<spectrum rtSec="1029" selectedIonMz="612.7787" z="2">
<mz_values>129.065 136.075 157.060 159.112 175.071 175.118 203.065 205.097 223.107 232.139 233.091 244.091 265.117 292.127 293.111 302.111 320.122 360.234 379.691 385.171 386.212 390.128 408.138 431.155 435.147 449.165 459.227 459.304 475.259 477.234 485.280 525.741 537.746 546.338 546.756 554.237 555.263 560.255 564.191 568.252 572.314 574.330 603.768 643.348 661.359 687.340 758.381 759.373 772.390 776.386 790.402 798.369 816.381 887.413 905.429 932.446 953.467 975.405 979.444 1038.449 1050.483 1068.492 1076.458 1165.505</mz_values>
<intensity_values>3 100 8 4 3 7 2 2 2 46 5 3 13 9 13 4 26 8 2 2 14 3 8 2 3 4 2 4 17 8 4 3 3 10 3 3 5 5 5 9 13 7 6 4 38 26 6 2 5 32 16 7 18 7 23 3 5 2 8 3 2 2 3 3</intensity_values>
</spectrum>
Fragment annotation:
  175.118 y1 +R
  790.402 y6
  905.429 y7 +D
  205.097 b2 +FG
  320.122 b3 +D
  435.147 b4 +D
  887.413 y7-H2O
  302.111 b3-H2O
  292.127 a3
  603.768 p-H2O++
Candidates, best first: {"FGDDNINHHR": "highly likely, 90%"}
Molecular formula: C51H73N19O17
Intensity explained: 17%
Bond coverage: 4 of 9
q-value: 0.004
Neutral mass: 1223.543 Da
Order not shown by the fragments: F1-G2, N5-H9

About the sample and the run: The material is from Caenorhabditis elegans. Cleaved with trypsin. How were the spectra acquired? On Orbitrap Exploris 480, using HCD.